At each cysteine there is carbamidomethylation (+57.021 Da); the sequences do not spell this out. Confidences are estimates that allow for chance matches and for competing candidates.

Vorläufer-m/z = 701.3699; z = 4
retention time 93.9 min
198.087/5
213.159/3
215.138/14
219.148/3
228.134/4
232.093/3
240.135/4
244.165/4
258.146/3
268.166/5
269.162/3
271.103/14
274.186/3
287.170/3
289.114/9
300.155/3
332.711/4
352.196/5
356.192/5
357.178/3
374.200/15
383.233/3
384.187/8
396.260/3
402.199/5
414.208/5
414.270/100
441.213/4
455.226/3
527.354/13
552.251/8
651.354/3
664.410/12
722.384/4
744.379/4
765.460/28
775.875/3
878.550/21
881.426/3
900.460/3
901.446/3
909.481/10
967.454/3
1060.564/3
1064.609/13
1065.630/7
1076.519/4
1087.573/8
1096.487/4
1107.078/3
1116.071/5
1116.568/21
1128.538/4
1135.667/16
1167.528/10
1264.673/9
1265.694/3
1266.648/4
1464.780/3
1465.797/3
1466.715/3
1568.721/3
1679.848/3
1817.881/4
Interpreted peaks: 215.138 int(LT) | 228.134 int(GIG) | 232.093 int(SGS) | 240.135 b3-H2O | 258.146 b3 | 268.166 int(IPG) | 289.114 int(SGSG) | 332.711 y6++ | 352.196 int(LTH) | 374.200 a5 | 383.233 y7++ | 384.187 b5-H2O | 396.260 y4-H2O | 402.199 b5 | 414.270 y4 | 441.213 b6-H2O | 527.354 y5 | 664.410 y6 | 744.379 y21+++ | 765.460 y7 | 878.550 y8 | 900.460 y16-NH3++ | 1064.609 y9 | 1087.573 y20++ | 1107.078 y21-H2O++ | 1116.071 y21++ | 1135.667 y10 | 1264.673 y25-NH3++
What it could be:
  VASGSGIGSAAQHSQSLEAWLTHIPGIK	probable, 90%
Chemical formula: C123H196N36O39
Mass error: +1.6 ppm
Matched intensity: 65%
Cleavages seen: 11 of 27
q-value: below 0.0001
Stretches of unproven order: V1-S3, G4-S5, G6-I7, S9-E18, P25-K28

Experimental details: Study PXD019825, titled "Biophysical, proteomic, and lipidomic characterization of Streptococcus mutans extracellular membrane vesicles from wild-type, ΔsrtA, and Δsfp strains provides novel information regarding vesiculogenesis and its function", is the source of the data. The biological material was derived from Streptococcus mutans serotype C. Conditions of this sample: material: cytoplasmic membrane; medium: Terleckyj defined medium; genotype: srtA deletion. Protease used: trypsin. The spectra were recorded on Q Exactive HF.